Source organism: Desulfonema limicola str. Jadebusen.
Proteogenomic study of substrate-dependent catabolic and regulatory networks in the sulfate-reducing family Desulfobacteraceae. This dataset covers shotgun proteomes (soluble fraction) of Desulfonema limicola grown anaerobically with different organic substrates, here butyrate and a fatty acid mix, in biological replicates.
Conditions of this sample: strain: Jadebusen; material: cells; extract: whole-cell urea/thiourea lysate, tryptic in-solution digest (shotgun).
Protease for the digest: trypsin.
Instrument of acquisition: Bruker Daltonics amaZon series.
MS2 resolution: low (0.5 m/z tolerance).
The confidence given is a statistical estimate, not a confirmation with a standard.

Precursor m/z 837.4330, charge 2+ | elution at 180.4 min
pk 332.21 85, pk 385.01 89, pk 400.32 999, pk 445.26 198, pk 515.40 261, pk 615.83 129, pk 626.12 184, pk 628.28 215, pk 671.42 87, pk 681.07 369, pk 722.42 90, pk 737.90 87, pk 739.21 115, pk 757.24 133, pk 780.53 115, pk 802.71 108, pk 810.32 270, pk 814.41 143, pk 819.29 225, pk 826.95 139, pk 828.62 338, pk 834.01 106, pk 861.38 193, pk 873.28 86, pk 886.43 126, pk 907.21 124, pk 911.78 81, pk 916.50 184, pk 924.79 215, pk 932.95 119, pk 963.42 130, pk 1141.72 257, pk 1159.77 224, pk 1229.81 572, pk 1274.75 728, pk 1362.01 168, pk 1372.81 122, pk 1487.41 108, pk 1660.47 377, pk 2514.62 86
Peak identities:
- y4, 400.32
- y5, 515.40
- y6, 628.28
- y7, 757.24
- y11, 1229.81
- y12^2, 681.07
- b4, 445.26
- b7, 802.71
- b10, 1159.77
- b11, 1274.75
- b6-H2O, 671.42
- b10-H2O, 1141.72
- parent-H2O^2, 828.62
ID: ISIMPFLDEIDPGAR
Estimated probability: 99%
Mods: none
Molecular formula: C75H120N18O23S
Monoisotopic mass: 1672.8494 Da
Bond coverage: 7 of 14
From protein: Shikimate dehydrogenase (NADP(+)) (aroE2, A0A975BAB5)
Protein positions: 70-84
Taxon: Desulfonema limicola
Neutral mass: 1672.851 Da